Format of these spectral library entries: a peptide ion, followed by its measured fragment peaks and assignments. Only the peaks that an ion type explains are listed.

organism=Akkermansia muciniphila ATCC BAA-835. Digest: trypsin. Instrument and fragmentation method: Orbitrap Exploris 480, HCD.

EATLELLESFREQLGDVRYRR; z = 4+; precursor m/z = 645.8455
> picco 102.055 int. 7 <a1>
> picco 120.081 int. 3 <immonium F>
> picco 157.108 int. 3 <y1-H2O>
> picco 173.092 int. 20 <a2>
> picco 175.119 int. 15 <y1>
> picco 183.076 int. 8 <b2-H2O>
> picco 187.144 int. 14 <internal-TL-CO>
> picco 201.087 int. 11 <b2>
> picco 215.139 int. 8 <internal-TL>
> picco 243.134 int. 7 <internal-LE>
> picco 284.124 int. 14 <b3-H2O>
> picco 302.134 int. 7 <b3>
> picco 344.181 int. 4 <internal-TLE>
> picco 366.721 int. 5 <y5-NH3^2+>
> picco 375.230 int. 61 <y5^2+>
> picco 397.209 int. 12 <b4-H2O>
> picco 526.251 int. 10 <b5-H2O>
> picco 561.301 int. 12 <y13^3+>
> picco 581.824 int. 3 <y9^2+>
> picco 604.315 int. 22 <y14^3+>
> picco 636.339 int. 11 <b11-H2O^2+>
> picco 639.332 int. 3 <b6-H2O>
> picco 642.010 int. 44 <y15^3+>
> picco 679.706 int. 71 <y16^3+>
> picco 722.719 int. 100 <y17^3+>
> picco 760.414 int. 35 <y18^3+>
> picco 794.100 int. 40 <y19^3+>
> picco 817.782 int. 5 <y20^3+>
Probability: 0.99

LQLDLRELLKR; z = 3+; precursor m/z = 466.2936
> picco 101.071 int. 1 <immonium Q>
> picco 175.119 int. 13 <y1>
> picco 214.156 int. 2 <a2>
> picco 225.123 int. 6 <b2-NH3>
> picco 242.150 int. 15 <b2>
> picco 303.212 int. 1 <y2>
> picco 416.300 int. 1 <y3>
> picco 455.796 int. 4 <y7-NH3^2+>
> picco 464.309 int. 80 <y7^2+>
> picco 513.309 int. 2 <y8-NH3^2+>
> picco 521.822 int. 16 <y8^2+>
> picco 529.385 int. 1 <y4>
> picco 569.363 int. 2 <y9-H2O^2+>
> picco 569.852 int. 6 <y9-NH3^2+>
> picco 578.364 int. 100 <y9^2+>
> picco 633.386 int. 7 <y10-H2O^2+>
> picco 633.880 int. 40 <y10-NH3^2+>
> picco 642.393 int. 65 <y10^2+>
Probability: 0.99

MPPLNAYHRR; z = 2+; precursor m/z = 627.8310
> picco 104.053 int. 31 <immonium M>
> picco 136.076 int. 16 <immonium Y>
> picco 175.119 int. 50 <y1>
> picco 201.105 int. 19 <a2>
> picco 229.101 int. 13 <b2>
> picco 326.152 int. 10 <b3>
> picco 505.270 int. 15 <y8-NH3^2+>
> picco 513.784 int. 31 <y8^2+>
> picco 553.797 int. 60 <y9-NH3^2+>
> picco 562.310 int. 100 <y9^2+>
> picco 618.826 int. 30 <prec-H2O^2+>
> picco 619.320 int. 46 <prec-NH3^2+>
> picco 631.337 int. 8 <y4>
> picco 787.383 int. 10 <b7>
> picco 799.395 int. 9 <y6-NH3>
> picco 1009.535 int. 42 <y8-NH3>
> picco 1026.560 int. 48 <y8>
> picco 1080.542 int. 15 <b9>
Probability: 0.99